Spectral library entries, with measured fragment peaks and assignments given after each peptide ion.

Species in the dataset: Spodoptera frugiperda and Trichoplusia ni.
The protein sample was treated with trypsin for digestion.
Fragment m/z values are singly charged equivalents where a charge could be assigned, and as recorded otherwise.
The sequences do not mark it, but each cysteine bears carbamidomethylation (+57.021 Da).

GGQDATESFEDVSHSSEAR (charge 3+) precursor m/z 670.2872
124.078	6	?
128.078	5	?
129.102	8	?
129.264	5	?
146.771	6	?
150.742	5	?
178.239	12	?
186.088	6	internal GQ
190.267	6	?
212.155	6	?
246.156	25	y2
278.193	8	?
301.113	10	internal GQD
340.162	8	?
341.014	7	?
342.023	9	?
355.073	8	?
358.136	24	b4
360.030	15	?
361.026	45	?
425.214	11	?
431.088	8	?
432.083	11	?
531.237	7	?
540.243	13	?
549.260	30	y5
632.793	10	?
675.799	42	y12^2
686.324	31	y6
731.817	10	y13-NH3^2
773.355	80	y7
790.850	16	y14^2
791.345	31	?
868.425	15	?
872.423	16	y8
884.886	10	?
987.446	35	y9
988.466	11	?
1116.477	30	y10
1117.498	14	?
1263.575	9	y11
1293.600	11	?
1339.737	100	?
1350.603	22	y12
1479.647	24	y13
Posterior probability: 99%